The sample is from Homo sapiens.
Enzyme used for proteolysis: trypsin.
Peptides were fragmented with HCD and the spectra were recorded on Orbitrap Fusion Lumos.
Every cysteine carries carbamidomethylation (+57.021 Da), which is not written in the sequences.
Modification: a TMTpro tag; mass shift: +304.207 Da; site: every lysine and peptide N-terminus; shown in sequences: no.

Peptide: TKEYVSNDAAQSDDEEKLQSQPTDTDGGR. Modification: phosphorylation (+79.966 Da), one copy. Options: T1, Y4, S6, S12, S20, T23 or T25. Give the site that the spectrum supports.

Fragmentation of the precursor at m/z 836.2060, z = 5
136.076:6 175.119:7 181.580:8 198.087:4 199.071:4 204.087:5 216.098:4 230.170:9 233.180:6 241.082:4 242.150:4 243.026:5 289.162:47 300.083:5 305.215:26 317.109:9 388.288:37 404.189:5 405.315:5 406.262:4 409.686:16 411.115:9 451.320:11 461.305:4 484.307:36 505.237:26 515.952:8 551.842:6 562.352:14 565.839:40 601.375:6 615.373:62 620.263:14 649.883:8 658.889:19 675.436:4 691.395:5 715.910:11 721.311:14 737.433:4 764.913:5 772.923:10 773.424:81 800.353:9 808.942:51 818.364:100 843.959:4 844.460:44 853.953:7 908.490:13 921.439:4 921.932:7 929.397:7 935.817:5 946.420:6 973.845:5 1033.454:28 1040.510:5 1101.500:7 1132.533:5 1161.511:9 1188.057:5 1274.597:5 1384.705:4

The peptide is TKEYVSNDAAQS[Phospho]DDEEKLQSQPTDTDGGR, with the modification on S12. On the basis of b8^2 at 773.424, b9^2 at 808.942 and b10^2 at 844.460, the site that fits is S12, not S6. The modification must be on S12, not on Y4, to fit b5^2 at 615.373, b8^2 at 773.424 and b9^2 at 808.942. y13^2 at 853.953, y10 at 1033.454 and y11 at 1161.511 will fit S12 but will not fit S20.

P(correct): 99%
Explained peaks: 136.076 [immonium Y] | 175.119 [y1] | 198.087 [QS-18 internal] | 216.098 [QS internal] | 242.150 [LQ internal] | 289.162 [y3] | 305.215 [intact tag] | 317.109 [SND internal] | 404.189 [y4] | 406.262 [b1] | 409.686 [y8^2] | 484.307 [b3^2] | 505.237 [y5] | 562.352 [KE internal] | 565.839 [b4^2] | 615.373 [b5^2] | 620.263 [y6] | 649.883 [b6-18^2] | 658.889 [b6^2] | 675.436 [EKL internal] | 691.395 [EEK internal] | 715.910 [b7^2] | 721.311 [y7] | 764.913 [b8-17^2] | 773.424 [b8^2] | 800.353 [y8-18] | 808.942 [b9^2] | 818.364 [y8] | 844.460 [b10^2] | 853.953 [y13^2] | 908.490 [b11^2] | 929.397 [y9-17] | 946.420 [y9] | 1033.454 [y10] | 1040.510 [y16^2] | 1132.533 [y18-98^2] | 1161.511 [y11] | 1274.597 [y12]